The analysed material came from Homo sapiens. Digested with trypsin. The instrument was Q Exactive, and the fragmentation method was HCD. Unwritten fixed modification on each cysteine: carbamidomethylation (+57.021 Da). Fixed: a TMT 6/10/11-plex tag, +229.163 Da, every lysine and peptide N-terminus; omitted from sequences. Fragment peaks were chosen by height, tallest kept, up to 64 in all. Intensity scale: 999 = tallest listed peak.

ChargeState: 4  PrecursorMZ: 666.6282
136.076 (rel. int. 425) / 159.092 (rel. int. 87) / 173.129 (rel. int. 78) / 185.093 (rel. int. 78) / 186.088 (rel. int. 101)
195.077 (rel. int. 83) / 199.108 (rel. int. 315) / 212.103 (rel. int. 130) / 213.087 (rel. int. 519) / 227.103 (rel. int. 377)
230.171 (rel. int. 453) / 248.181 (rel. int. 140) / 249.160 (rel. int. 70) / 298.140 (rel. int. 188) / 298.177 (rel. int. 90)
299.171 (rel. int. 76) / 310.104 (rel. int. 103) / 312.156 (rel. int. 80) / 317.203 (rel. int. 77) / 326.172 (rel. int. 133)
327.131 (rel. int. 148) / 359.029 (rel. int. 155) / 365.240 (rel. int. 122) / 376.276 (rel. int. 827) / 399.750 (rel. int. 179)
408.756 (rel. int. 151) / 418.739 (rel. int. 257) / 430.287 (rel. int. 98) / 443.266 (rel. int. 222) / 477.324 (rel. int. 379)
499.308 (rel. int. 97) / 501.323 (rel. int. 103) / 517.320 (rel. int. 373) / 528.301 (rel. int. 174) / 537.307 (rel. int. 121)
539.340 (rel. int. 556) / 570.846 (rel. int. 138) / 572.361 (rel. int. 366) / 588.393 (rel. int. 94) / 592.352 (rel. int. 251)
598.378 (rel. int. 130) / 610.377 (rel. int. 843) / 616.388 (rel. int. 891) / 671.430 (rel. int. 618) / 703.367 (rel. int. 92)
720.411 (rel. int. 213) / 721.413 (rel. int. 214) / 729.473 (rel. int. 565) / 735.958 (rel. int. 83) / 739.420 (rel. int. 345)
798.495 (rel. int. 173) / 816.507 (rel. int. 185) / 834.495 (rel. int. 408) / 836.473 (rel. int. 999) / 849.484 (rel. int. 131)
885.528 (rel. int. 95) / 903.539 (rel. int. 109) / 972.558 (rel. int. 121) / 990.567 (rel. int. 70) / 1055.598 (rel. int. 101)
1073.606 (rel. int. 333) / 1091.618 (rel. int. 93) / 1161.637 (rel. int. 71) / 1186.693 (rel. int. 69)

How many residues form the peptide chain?
Number of residues: 21.

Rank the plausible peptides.
SLSVLSSSTIIANPDIPEAYK
How sure: 0.99

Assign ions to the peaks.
{"y5": 836.473, "b4": 616.388, "y3": 610.377, "y1": 376.276, "b5": 729.473, "y2": 539.340, "internal PD": 213.087, "whole tag": 230.171, "Y immonium": 136.076, "internal PE": 227.103, "b3": 517.320, "y4": 739.420, "b9-H2O": 1073.606, "internal PE-CO": 199.108, "y5²⁺": 418.739, "y4-H2O": 721.413, "internal PEA": 298.140, "b6": 816.507, "b6-H2O": 798.495, "internal NPD": 327.131, "internal PDI": 326.172, "internal NP": 212.103, "b4-H2O": 598.378, "b8-H2O": 972.558, "b7": 903.539, "internal AN": 186.088, "b2": 430.287, "b3-H2O": 499.308, "b7-H2O": 885.528, "a4": 588.393, "b9": 1091.618, "internal PD-CO": 185.093, "b1": 317.203, "internal IAN": 299.171, "y8": 1161.637, "b8": 990.567, "b10-H2O": 1186.693}

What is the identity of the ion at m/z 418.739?
That's y5²⁺ at m/z 418.739, in other words the last 5 residues (PEAYK), charge 2+.

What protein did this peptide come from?
Replication protein A 70 kDa DNA-binding subunit (RPA1, P27694), residues 390 to 410.